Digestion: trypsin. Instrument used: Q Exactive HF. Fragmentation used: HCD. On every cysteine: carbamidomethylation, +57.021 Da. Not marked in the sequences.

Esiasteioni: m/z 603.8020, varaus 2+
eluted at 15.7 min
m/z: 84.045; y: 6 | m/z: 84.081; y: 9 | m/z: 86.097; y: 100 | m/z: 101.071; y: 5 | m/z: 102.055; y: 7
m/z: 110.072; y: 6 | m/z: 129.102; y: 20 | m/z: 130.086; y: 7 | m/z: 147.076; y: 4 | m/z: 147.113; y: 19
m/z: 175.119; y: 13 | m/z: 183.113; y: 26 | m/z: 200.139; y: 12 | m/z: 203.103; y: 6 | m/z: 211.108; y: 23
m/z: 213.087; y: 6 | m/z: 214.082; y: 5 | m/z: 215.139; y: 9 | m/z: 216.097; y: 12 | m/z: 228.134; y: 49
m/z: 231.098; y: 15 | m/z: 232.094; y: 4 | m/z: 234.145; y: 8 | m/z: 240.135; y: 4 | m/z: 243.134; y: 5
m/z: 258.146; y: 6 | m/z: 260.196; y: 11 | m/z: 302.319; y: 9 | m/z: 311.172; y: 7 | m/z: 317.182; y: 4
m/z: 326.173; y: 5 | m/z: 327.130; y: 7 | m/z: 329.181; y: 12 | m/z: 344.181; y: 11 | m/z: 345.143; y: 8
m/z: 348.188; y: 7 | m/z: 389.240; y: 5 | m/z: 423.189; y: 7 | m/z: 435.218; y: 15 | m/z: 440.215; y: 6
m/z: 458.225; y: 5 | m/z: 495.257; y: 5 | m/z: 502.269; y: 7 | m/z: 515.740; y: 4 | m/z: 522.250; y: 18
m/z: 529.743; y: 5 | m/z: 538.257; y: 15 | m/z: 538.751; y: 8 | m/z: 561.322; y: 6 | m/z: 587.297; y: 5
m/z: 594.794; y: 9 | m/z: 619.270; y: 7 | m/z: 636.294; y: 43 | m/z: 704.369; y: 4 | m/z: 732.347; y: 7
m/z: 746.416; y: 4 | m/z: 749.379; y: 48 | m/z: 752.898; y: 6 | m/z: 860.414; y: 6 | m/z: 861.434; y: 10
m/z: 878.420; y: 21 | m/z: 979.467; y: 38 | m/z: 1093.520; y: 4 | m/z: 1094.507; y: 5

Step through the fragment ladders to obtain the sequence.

Neutral mass 1205.589 Da (precursor m/z 603.8020, 2+).

Beginning at water plus a proton (19.018), read the y ions from the C-terminus:
y1 147.113: +128.095 = K
y2 234.145: +87.032 = S
y3 348.188: +114.043 = N
y4 435.218: +87.030 = S
y5 522.250: +87.032 = S
y6 636.294: +114.044 = N
y7 749.379: +113.085 = L/I
y8 878.420: +129.041 = E
y9 979.467: +101.047 = T
y10 1093.520: +114.053 = N
Step from the last y ion to MH+: 113.08 = L/I

b ions in order from the N-terminus, measured from a proton (1.007):
b2 228.134: +227.127 = perhaps A + R, or L/I + N, or Q + V (order unknown)
b3 329.181: +101.047 = T
b4 458.225: +129.044 = E

The matched sequence, LNTELNSSNSK, has a theoretical mass of 1205.589 Da. These steps cannot tell L from I.

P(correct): 0.99
Peaks accounted for: 84.045 is imm E-H2O | 84.081 is imm K-NH3 | 86.097 is imm L/I | 102.055 is imm E | 129.102 is y1-H2O+ | 130.086 is y1-NH3+ | 147.113 is y1+ | 200.139 is a2+ | 203.103 is internal TE-CO | 211.108 is b2-NH3+ | 213.087 is internal TE-H2O | 215.139 is internal EL-CO | 216.097 is internal NT | 228.134 is b2+ | 231.098 is internal TE | 234.145 is y2+ | 243.134 is internal EL | 311.172 is b3-H2O+ | 326.173 is internal TEL-H2O | 327.130 is internal NTE-H2O | 329.181 is b3+ | 344.181 is internal TEL | 345.143 is internal NTE | 348.188 is y3+ | 435.218 is y4+ | 440.215 is b4-H2O+ | 458.225 is b4+ | 522.250 is y5+ | 538.257 is y10-H2O++ | 538.751 is y10-NH3++ | 594.794 is parent-H2O++ | 619.270 is y6-NH3+ | 636.294 is y6+ | 732.347 is y7-NH3+ | 749.379 is y7+ | 860.414 is y8-H2O+ | 878.420 is y8+ | 979.467 is y9+ | 1093.520 is y10+